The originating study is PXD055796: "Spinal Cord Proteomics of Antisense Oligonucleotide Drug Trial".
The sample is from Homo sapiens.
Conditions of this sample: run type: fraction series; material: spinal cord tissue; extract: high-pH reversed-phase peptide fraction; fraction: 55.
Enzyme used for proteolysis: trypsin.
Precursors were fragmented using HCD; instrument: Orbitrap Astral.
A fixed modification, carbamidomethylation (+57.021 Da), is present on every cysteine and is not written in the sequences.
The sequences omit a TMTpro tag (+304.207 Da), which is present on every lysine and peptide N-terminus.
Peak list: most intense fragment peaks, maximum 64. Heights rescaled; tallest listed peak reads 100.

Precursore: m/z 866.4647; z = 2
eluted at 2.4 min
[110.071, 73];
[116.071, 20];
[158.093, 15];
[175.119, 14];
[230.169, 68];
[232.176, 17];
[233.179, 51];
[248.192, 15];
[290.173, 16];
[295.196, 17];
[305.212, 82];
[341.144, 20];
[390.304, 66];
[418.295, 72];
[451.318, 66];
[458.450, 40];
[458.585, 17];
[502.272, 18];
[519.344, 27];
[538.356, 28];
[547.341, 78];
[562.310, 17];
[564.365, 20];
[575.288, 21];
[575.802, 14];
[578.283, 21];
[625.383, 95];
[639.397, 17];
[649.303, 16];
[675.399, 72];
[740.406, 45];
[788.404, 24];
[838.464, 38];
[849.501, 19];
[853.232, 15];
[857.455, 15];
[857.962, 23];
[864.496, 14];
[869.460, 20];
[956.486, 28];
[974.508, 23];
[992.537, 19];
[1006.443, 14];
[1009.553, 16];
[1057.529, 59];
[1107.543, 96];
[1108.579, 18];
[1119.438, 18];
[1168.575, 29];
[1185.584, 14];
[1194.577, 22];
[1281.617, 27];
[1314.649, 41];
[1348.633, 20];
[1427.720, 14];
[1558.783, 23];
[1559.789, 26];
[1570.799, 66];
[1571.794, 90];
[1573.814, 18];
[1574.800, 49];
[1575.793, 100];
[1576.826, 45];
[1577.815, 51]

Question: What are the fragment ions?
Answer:
- 451.318: y1 +K
- 538.356: y2 +S
- 625.383: y3 +S
- 740.406: y4 +D
- 869.460: y5 +E
- 956.486: y6 +S
- 1057.529: y7 +T
- 1185.584: y8 +Q
- 1314.649: y9 +E
- 418.295: b1 +L
- 547.341: b2 +E
- 675.399: b3 +Q
- 992.537: b6 +TSE
- 1107.543: b7 +D
- 1194.577: b8 +S
- 1281.617: b9 +S
- 1168.575: y8-17
- 649.303: y9-17(2+)
- 974.508: b6-18
- 390.304: a1
- 519.344: a2
- 857.455: precursor-18(2+)
- 857.962: precursor-17(2+)
- 305.212: cleaved tag

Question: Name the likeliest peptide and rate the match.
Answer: LEQTSEDSSK
How sure: very strong, 99%
Close rivals: none